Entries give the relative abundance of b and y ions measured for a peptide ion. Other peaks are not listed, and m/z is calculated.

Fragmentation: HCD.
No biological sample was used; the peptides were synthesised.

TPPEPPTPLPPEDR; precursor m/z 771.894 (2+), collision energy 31
175.1190 6 y1
199.1077 23 b2
290.1459 7 y2
296.1605 12 b3
412.2191 3 y7²⁺
425.2031 17 b4
462.7429 2 y8²⁺
511.2693 3 y9²⁺
516.2413 2 y4
522.2559 2 b5
559.7957 100 y10²⁺
613.2940 21 y5
619.3086 1 b6
672.8433 3 y12²⁺
720.3563 1 b7
721.3698 55 y13²⁺
823.4308 18 y7
924.4785 4 y8
930.4931 3 b9
1021.5313 15 y9
1118.5841 69 y10
1247.6266 6 y11
1344.6794 43 y12

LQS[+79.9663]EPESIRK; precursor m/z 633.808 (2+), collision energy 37
147.1128 5 y1
242.1499 22 b2
303.2139 6 y2
365.2163 23 y6²⁺
409.1483 2 b3
416.2980 3 y3
503.3300 15 y4
632.3726 8 y5
729.4254 100 y6
858.4680 21 y7
1025.4663 4 y8

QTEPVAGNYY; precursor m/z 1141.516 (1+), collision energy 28
230.1135 8 b2
359.1561 13 b3
555.2773 16 b5
587.2460 11 y5
626.3144 15 b6
683.3359 6 b7
783.3672 100 y7
797.3788 11 b8
912.4098 8 y8
960.4421 9 b9

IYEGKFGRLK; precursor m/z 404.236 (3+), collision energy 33
147.1128 10 y1
260.1969 4 y2
277.1547 3 b2
310.6976 3 y5²⁺
374.7451 8 y6²⁺
403.2558 29 y7²⁺
416.2980 3 y3
467.7771 22 y8²⁺
473.3195 42 y4
549.3087 34 y9²⁺
620.3879 100 y5
748.4828 10 y6
805.5043 58 y7
934.5469 12 y8

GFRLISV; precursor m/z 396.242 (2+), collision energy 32
118.0863 82 y1
205.0972 7 b2
205.1183 100 y2
237.6448 2 b4²⁺
337.7029 4 b6²⁺
361.1983 94 b3
474.2823 79 b4
587.3664 91 b5
674.3984 54 b6

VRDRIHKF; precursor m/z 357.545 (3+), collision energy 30
166.0863 59 y1
256.1768 5 b2
264.1561 36 b4²⁺
294.1812 9 y2
320.6981 7 b5²⁺
350.7163 2 y5²⁺
371.2037 20 b3
389.2275 100 b6²⁺
408.2298 2 y6²⁺
453.2750 91 b7²⁺
486.2803 2 y7²⁺
527.3049 5 b4
640.3889 5 b5
777.4478 2 b6

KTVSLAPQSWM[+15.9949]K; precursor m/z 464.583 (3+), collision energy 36
147.1128 32 y1
230.1499 55 b2
294.1482 68 y2
329.2183 5 b3
396.6891 39 y6²⁺
416.2504 43 b4
480.2275 27 y3
529.3344 100 b5
567.2595 74 y4
600.3715 61 b6
632.3237 9 y11²⁺
695.3181 23 y5
792.3709 41 y6

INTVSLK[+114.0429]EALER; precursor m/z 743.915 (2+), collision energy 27
175.1190 9 y1
228.1343 19 b2
304.1616 8 y2
329.1819 27 b3
417.2456 8 y3
428.2504 6 b4
486.7773 2 y7²⁺
488.2827 9 y4
515.2824 2 b5
530.2933 8 y8²⁺
579.8275 6 y9²⁺
592.3377 3 b10²⁺
617.3253 20 y5
628.3665 1 b6
630.3513 22 y10²⁺
687.3728 25 y11²⁺
859.4632 27 y6
870.5043 4 b7
972.5472 18 y7
999.5469 2 b8
1059.5793 100 y8
1070.5841 3 b9
1158.6477 19 y9
1183.6681 3 b10
1259.6954 19 y10
1312.7107 2 b11
1373.7383 2 y11

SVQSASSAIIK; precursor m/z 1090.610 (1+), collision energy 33
147.1128 20 y1
187.1077 20 b2
260.1969 44 y2
315.1663 80 b3
373.2809 50 y3
402.1983 42 b4
444.3181 70 y4
473.2354 62 b5
531.3501 78 y5
560.2675 58 b6
618.3821 100 y6
647.2995 30 b7
689.4192 36 y7
718.3366 90 b8
776.4512 50 y8
831.4207 70 b9
904.5098 40 y9
944.5048 16 b10

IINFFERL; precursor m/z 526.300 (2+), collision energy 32
227.1754 13 b2
288.2030 4 y2
341.2183 5 b3
417.2456 5 y3
564.3140 17 y4
711.3824 21 y5
825.4254 100 y6
938.5094 16 y7

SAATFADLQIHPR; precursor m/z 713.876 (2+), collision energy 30
159.0764 46 b2
175.1190 12 y1
230.1135 42 b3
272.1717 100 y2
331.1612 34 b4
382.2323 1 y6²⁺
409.2306 70 y3
439.7458 3 y7²⁺
475.2643 8 y8²⁺
478.2296 9 b5
522.3147 29 y4
548.7985 20 y9²⁺
599.3224 30 y10²⁺
634.8409 23 y11²⁺
650.3733 39 y5
664.2937 9 b7
670.3595 5 y12²⁺
763.4573 45 y6
777.3777 5 b8
878.4843 71 y7
905.4363 6 b9
949.5214 99 y8
1018.5204 5 b10
1096.5898 66 y9
1155.5793 11 b11
1197.6375 28 y10
1268.6746 9 y11

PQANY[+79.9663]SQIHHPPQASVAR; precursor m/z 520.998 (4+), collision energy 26
175.1190 4 y1
226.1186 23 b2
246.1561 3 y2
345.2245 5 y3
364.7061 10 y7²⁺
367.1967 2 y10³⁺
411.1987 5 b4
413.2325 100 y8²⁺
432.2565 20 y4
481.7620 15 y9²⁺
503.2936 42 y5
526.8998 62 b13³⁺
550.2914 30 y10²⁺
550.5789 12 b14³⁺
557.5981 8 y14³⁺
560.2346 7 b9²⁺
579.5895 3 b15³⁺
595.6124 13 y15³⁺
606.8334 22 y11²⁺
619.2915 78 y16³⁺
628.7640 67 b10²⁺
631.3522 4 y6
654.2283 13 b5
661.9777 14 y17³⁺
670.8627 9 y12²⁺
677.2904 8 b11²⁺
714.3787 5 y13²⁺
728.4050 8 y7
789.8461 8 b13²⁺
825.4577 22 y8
869.3189 9 b7
928.4336 3 y16²⁺
1119.4619 5 b9

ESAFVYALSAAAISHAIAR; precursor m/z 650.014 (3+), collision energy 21
217.0819 3 b2
288.1190 3 b3
435.1874 3 b4
490.7854 2 y10²⁺
534.3015 8 y11²⁺
590.8435 11 y12²⁺
626.3621 27 y13²⁺
654.3682 2 y6
707.8937 100 y14²⁺
757.4279 40 y15²⁺
830.9621 14 y16²⁺
838.4894 1 y8
866.4807 10 y17²⁺
909.5265 1 y9
909.9967 2 y18²⁺

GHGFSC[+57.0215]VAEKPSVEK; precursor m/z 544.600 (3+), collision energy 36
147.1128 28 y1
195.0876 75 b2
243.6084 1 b5²⁺
252.1091 17 b3
276.1554 15 y2
280.1579 3 y5²⁺
323.6237 4 b6²⁺
344.2054 2 y6²⁺
375.2238 8 y3
399.1775 8 b4
444.2453 8 y8²⁺
462.2558 10 y4
486.2096 10 b5
493.7795 3 y9²⁺
559.3086 100 y5
573.7948 3 y10²⁺
617.3108 7 y11²⁺
646.2402 39 b6
687.4036 24 y6
719.3558 7 y13²⁺
745.3086 15 b7
887.4833 45 y8
945.3883 8 b9
986.5517 10 y9
1146.5823 3 y10
1233.6144 3 y11